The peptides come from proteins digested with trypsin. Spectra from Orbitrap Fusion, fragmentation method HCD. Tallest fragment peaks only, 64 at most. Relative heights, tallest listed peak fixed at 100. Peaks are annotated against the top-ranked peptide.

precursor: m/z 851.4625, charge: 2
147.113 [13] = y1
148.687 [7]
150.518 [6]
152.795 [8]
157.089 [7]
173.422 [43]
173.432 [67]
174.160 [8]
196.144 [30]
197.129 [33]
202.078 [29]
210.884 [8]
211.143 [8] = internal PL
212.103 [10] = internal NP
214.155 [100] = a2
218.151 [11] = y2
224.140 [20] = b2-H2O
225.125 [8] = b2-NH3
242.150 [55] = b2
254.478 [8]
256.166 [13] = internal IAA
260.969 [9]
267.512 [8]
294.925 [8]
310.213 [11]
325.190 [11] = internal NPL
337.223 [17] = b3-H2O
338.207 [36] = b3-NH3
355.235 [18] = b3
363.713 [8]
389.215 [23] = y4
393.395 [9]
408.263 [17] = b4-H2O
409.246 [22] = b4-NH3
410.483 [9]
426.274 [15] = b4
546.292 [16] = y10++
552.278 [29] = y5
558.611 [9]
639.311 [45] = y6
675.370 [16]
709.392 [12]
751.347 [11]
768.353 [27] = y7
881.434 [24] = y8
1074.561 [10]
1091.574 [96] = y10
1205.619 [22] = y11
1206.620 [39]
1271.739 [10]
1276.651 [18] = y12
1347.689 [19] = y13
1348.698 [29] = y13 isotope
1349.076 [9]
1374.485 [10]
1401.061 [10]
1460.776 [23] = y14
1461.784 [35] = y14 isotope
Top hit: QIIAANPLLESYGNAK (prob. 99%)
Mods: none
Formula: C76H124N20O24
Theoretical neutral mass: 1700.9097 Da
Error: +0.4 ppm
Explained intensity: 63%
Bonds covered: 12 of 15
Measured neutral mass: 1700.910 Da
Termini: one end was not made by the enzyme